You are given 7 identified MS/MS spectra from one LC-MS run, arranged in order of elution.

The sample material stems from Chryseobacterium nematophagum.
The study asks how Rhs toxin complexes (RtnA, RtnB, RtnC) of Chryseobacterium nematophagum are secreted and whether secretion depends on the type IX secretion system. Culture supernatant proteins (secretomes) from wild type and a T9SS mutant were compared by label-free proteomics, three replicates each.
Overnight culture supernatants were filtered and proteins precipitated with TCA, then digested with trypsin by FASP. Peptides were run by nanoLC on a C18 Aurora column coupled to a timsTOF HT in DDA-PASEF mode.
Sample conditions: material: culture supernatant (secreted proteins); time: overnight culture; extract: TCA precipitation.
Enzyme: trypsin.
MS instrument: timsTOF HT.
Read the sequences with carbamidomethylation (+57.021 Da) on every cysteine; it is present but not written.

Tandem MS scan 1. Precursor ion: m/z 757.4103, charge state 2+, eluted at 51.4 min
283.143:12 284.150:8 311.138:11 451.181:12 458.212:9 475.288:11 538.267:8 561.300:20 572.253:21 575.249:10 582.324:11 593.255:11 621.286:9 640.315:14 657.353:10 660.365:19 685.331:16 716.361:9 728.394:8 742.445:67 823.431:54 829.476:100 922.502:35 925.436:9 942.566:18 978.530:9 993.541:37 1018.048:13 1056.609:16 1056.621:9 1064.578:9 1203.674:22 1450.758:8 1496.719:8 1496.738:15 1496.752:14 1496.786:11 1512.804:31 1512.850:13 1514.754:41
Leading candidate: FYFNISPAVNITK, almost certain
PTMs: none
Calculated monoisotopic mass: 1512.7977 Da
Explained peaks:
283.143 12 a2
284.150 8 none
311.138 11 b2
451.181 12 none
458.212 9 b3
475.288 11 y4
538.267 8 internal YFNI
561.300 20 none
572.253 21 b4
575.249 10 none
582.324 11 none
593.255 11 none
621.286 9 none
640.315 14 none
657.353 10 none
660.365 19 none
685.331 16 b5
716.361 9 none
728.394 8 none
742.445 67 y7
823.431 54 none
829.476 100 y8
922.502 35 none
925.436 9 none
942.566 18 y9
978.530 9 none
993.541 37 none
1018.048 13 none
1056.609 16 y10
1056.621 9 none
1064.578 9 none
1203.674 22 y11
1450.758 8 none
1496.719 8 none
1496.738 15 none
1496.752 14 none
1496.786 11 none
1512.804 31 none
1512.850 13 none
1514.754 41 none

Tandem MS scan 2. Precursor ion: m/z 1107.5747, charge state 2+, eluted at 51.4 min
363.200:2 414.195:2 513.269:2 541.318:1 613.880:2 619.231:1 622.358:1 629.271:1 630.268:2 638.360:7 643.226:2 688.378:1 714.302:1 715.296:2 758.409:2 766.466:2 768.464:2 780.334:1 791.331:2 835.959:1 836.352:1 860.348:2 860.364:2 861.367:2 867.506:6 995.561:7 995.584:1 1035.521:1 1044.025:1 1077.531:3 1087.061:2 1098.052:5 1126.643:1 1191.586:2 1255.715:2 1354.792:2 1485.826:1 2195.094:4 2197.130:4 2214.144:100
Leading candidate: ANLDMWEVFIQTKPGLSHK, highly likely
PTMs: none
Calculated monoisotopic mass: 2213.1303 Da
Explained peaks:
363.200 2 none
414.195 2 b4
513.269 2 none
541.318 1 y5
613.880 2 none
619.231 1 none
622.358 1 none
629.271 1 none
630.268 2 none
638.360 7 y6
643.226 2 none
688.378 1 none
714.302 1 b6-NH3
715.296 2 none
758.409 2 none
766.466 2 y7
768.464 2 none
780.334 1 none
791.331 2 none
835.959 1 none
836.352 1 none
860.348 2 none
860.364 2 b7
861.367 2 b7 iso1
867.506 6 y8
995.561 7 y9
995.584 1 none
1035.521 1 none
1044.025 1 none
1077.531 3 none
1087.061 2 none
1098.052 5 none
1126.643 1 none
1191.586 2 none
1255.715 2 y11
1354.792 2 y12
1485.826 1 none
2195.094 4 none
2197.130 4 none
2214.144 100 parent

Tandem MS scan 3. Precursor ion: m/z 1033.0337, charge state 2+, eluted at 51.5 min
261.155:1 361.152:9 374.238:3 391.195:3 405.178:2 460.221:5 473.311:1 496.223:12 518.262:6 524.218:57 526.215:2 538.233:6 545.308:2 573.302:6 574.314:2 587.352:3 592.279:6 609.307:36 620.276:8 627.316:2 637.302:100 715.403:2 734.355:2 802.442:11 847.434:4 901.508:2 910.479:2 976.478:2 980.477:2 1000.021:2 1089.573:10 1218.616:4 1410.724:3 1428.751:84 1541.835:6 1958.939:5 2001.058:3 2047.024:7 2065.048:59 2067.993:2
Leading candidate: M(ox)VNYIPIEGMVSQNVLNK, almost certain
PTMs: oxidation on M1
Calculated monoisotopic mass: 2064.0384 Da
Explained peaks:
261.155 1 y2
361.152 9 b3
374.238 3 y3
391.195 3 internal NYI
405.178 2 none
460.221 5 b4-CH4SO
473.311 1 y4
496.223 12 a4
518.262 6 none
524.218 57 b4
526.215 2 none
538.233 6 none
545.308 2 none
573.302 6 b5-CH4SO
574.314 2 none
587.352 3 y5
592.279 6 none
609.307 36 a5
620.276 8 b5-NH3
627.316 2 internal PIEGMV
637.302 100 b5
715.403 2 y6
734.355 2 b6
802.442 11 y7
847.434 4 b7
901.508 2 y8
910.479 2 none
976.478 2 b8
980.477 2 none
1000.021 2 none
1089.573 10 y10
1218.616 4 y11
1410.724 3 none
1428.751 84 y13
1541.835 6 y14
1958.939 5 none
2001.058 3 none
2047.024 7 none
2065.048 59 parent
2067.993 2 none

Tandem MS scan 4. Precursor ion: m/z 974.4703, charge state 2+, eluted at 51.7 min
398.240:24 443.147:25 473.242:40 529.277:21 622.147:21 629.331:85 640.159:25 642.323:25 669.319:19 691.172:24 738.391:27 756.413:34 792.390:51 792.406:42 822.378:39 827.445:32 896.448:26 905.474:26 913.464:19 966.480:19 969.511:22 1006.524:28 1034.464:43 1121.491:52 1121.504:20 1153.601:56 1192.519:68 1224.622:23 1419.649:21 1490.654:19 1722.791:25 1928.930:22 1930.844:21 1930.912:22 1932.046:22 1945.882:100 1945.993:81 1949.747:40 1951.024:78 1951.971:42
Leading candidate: NIGIMNIASPDPNFMGEK, highly likely
PTMs: none
Calculated monoisotopic mass: 1946.9230 Da
Explained peaks:
398.240 24 b4
443.147 25 none
473.242 40 none
529.277 21 b5
622.147 21 none
629.331 85 none
640.159 25 none
642.323 25 none
669.319 19 none
691.172 24 none
738.391 27 b7-H2O
756.413 34 b7
792.390 51 none
792.406 42 none
822.378 39 y7
827.445 32 b8
896.448 26 b9-H2O
905.474 26 none
913.464 19 none
966.480 19 none
969.511 22 none
1006.524 28 none
1034.464 43 y9
1121.491 52 y10
1121.504 20 none
1153.601 56 none
1192.519 68 y11
1224.622 23 none
1419.649 21 y13
1490.654 19 none
1722.791 25 none
1928.930 22 none
1930.844 21 none
1930.912 22 none
1932.046 22 none
1945.882 100 none
1945.993 81 none
1949.747 40 none
1951.024 78 none
1951.971 42 none

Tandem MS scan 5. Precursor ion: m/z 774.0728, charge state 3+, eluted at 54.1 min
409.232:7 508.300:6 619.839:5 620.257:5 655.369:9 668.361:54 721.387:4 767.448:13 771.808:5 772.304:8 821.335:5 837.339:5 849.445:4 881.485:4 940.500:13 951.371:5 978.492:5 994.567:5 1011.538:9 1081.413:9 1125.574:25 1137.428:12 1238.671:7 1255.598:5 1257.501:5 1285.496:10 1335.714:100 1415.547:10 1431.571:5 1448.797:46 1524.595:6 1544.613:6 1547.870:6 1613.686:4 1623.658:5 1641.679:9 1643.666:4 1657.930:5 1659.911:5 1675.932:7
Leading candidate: VLNALQQNIANYEQQFGEIK, highly likely
PTMs: none
Calculated monoisotopic mass: 2319.1859 Da
Species: Chryseobacterium nematophagum
Explained peaks:
409.232 7 none
508.300 6 none
619.839 5 none
620.257 5 none
655.369 9 none
668.361 54 none
721.387 4 y6
767.448 13 b7
771.808 5 none
772.304 8 none
821.335 5 none
837.339 5 none
849.445 4 y7
881.485 4 b8
940.500 13 none
951.371 5 none
978.492 5 y8
994.567 5 b9
1011.538 9 none
1081.413 9 none
1125.574 25 none
1137.428 12 none
1238.671 7 none
1255.598 5 y10
1257.501 5 none
1285.496 10 none
1335.714 100 none
1415.547 10 none
1431.571 5 none
1448.797 46 none
1524.595 6 none
1544.613 6 none
1547.870 6 none
1613.686 4 none
1623.658 5 none
1641.679 9 none
1643.666 4 none
1657.930 5 none
1659.911 5 none
1675.932 7 none

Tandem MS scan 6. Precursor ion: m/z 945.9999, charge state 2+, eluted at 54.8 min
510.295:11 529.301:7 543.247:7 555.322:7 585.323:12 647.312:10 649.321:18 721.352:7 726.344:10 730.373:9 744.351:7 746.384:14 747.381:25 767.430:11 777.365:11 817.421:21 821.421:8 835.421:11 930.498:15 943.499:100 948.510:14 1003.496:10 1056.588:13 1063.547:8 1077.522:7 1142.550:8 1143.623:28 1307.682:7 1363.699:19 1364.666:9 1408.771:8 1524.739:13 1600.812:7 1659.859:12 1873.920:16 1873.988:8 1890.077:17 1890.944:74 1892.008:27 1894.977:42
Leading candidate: LVDSIGYSLPVPVNDFR, highly likely
PTMs: none
Calculated monoisotopic mass: 1889.9887 Da
Explained peaks:
510.295 11 b5-H2O
529.301 7 none
543.247 7 none
555.322 7 none
585.323 12 b6
647.312 10 none
649.321 18 none
721.352 7 none
726.344 10 none
730.373 9 b7-H2O
744.351 7 none
746.384 14 none
747.381 25 y6
767.430 11 none
777.365 11 none
817.421 21 b8-H2O
821.421 8 none
835.421 11 b8
930.498 15 b9-H2O
943.499 100 y8
948.510 14 b9
1003.496 10 none
1056.588 13 y9
1063.547 8 none
1077.522 7 none
1142.550 8 none
1143.623 28 y10
1307.682 7 none
1363.699 19 y12
1364.666 9 none
1408.771 8 none
1524.739 13 none
1600.812 7 none
1659.859 12 none
1873.920 16 none
1873.988 8 none
1890.077 17 none
1890.944 74 none
1892.008 27 none
1894.977 42 none

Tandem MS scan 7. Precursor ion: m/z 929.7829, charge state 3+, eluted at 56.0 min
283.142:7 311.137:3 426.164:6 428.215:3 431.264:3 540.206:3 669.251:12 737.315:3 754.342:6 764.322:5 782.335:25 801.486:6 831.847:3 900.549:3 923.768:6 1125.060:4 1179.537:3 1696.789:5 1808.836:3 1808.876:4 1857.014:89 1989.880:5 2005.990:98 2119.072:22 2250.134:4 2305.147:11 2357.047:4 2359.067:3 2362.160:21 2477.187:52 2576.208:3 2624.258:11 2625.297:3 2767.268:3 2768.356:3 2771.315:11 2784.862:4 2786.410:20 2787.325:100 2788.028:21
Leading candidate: YFDGGEIPVLNNQFEHNLFNTYR, highly likely
PTMs: none
Calculated monoisotopic mass: 2786.3089 Da
Explained peaks:
283.142 7 a2
311.137 3 b2
426.164 6 b3
428.215 3 none
431.264 3 none
540.206 3 b5
669.251 12 b6
737.315 3 none
754.342 6 a7
764.322 5 b7-H2O
782.335 25 b7
801.486 6 none
831.847 3 none
900.549 3 none
923.768 6 parent-H2O+++
1125.060 4 none
1179.537 3 none
1696.789 5 y13
1808.836 3 none
1808.876 4 none
1857.014 89 none
1989.880 5 none
2005.990 98 y16
2119.072 22 y17
2250.134 4 none
2305.147 11 y19
2357.047 4 none
2359.067 3 none
2362.160 21 y20
2477.187 52 y21
2576.208 3 none
2624.258 11 y22
2625.297 3 none
2767.268 3 none
2768.356 3 none
2771.315 11 none
2784.862 4 none
2786.410 20 none
2787.325 100 parent
2788.028 21 none